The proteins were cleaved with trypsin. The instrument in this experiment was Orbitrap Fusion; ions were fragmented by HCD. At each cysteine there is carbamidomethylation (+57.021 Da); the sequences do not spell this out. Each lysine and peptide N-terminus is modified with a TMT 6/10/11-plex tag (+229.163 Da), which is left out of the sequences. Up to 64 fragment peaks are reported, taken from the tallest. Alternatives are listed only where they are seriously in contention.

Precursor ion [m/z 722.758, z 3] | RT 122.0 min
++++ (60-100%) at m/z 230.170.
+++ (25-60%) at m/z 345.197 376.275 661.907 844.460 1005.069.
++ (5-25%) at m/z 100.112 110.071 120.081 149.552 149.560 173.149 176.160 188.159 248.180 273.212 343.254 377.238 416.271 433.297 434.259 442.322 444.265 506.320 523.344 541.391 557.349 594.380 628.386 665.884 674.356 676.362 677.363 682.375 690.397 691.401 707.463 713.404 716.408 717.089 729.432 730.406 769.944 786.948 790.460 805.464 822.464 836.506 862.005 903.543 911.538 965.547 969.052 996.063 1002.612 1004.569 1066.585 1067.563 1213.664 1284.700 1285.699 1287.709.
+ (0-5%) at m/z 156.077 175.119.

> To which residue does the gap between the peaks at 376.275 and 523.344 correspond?
The difference is 147.069, which corresponds to phenylalanine (F), residue mass 147.068.

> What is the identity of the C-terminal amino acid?
K, lysine.

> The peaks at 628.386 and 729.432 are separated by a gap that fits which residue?
Gap: 101.046 | Match: threonine (T) | Residue mass: 101.048

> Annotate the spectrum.
imm. F	120.081
tag ion	230.170
b1	345.197
y1	376.275
a2	416.271
b2	444.265
y2-NH3	506.320
y2	523.344
b3	557.349
y3	594.380
b4	628.386
y7++	661.907
b8++	665.884
y4	707.463
p-NH3+++	717.089
b5	729.432
b9++	730.406
y9++	769.944
b10++	786.948
y10++	805.464
b11++	822.464
y5	836.506
b6	844.460
y11++	862.005
y12++	911.538
y6	965.547

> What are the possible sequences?
* DVIATDKEEIAFK | very high, 99%

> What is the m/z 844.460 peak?
m/z 844.460 is assigned as b6, that is, the first 6 residues (DVIATD), charge 1+.

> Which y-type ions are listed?
y1, y2, y3, y4, y5, y6, y7, y9, y10, y11 and y12.

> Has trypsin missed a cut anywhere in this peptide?
Uncut after K7; total 1.

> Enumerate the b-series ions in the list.
b1, b2, b3, b4, b5, b6, b8, b9, b10 and b11.